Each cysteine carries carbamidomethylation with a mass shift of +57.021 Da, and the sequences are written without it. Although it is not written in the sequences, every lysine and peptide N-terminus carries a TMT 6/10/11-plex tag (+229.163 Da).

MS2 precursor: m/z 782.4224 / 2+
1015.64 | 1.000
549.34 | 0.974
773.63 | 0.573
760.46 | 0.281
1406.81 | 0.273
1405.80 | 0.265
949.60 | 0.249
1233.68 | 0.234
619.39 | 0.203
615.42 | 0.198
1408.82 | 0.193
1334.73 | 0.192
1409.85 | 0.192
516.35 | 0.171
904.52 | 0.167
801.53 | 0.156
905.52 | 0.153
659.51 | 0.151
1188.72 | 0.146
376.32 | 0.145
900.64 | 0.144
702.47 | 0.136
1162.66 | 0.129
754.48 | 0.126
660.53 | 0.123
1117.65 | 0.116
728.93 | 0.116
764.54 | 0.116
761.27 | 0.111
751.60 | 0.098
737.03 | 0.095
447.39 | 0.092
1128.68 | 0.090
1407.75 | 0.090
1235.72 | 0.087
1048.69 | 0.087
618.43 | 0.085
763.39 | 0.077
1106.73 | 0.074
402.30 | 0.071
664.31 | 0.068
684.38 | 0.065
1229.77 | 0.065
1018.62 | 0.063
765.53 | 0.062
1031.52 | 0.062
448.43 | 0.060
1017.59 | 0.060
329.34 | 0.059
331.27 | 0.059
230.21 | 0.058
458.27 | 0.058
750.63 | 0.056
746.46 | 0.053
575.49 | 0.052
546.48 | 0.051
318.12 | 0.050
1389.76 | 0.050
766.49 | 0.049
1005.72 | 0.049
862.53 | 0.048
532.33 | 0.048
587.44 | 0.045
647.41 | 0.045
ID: TANVSVVDLTCR
Certainty: 0.99
Mass error: +0.8 ppm
Explained intensity: 53%
Cleavages seen: 11 of 11
Source protein: Glyceraldehyde-3-phosphate dehydrogenase (GAPDH, P04406)
Precursor neutral mass: 1562.830 Da
Termini: one end was not made by the enzyme
Peak assignments:
ion	m/z
y4	549.34
y5	664.31
y6	763.39
y7	862.53
y8	949.60
y9	1048.69
y10	1162.66
y11	1233.68
b1	331.27
b2	402.30
b3	516.35
b4	615.42
b5	702.47
b6	801.53
b7	900.64
b8	1015.64
b9	1128.68
b10	1229.77
b11	1389.76
y2-NH3	318.12
y4-NH3	532.33
y5-NH3	647.41
y6-NH3	746.46
y9-NH3	1031.52
b5-H2O	684.38
a4	587.44
precursor-H2O++	773.63

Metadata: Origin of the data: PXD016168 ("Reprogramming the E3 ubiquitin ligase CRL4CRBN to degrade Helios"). The sample derives from Homo sapiens. Recorded for this sample: run type: fraction series; strain: Jurkat; material: cells; health: T-cell acute lymphoblastic leukemia cell line; time: 4 hours; tmt channels: vehicle (DMSO) x3, ALV1 1 µM, ALV2 1 µM; fraction: 13. The protease used was trypsin. For these measurements the instrument was Orbitrap Fusion Lumos and fragmentation was done by CID. Expect fragment mass errors of up to 0.5 m/z.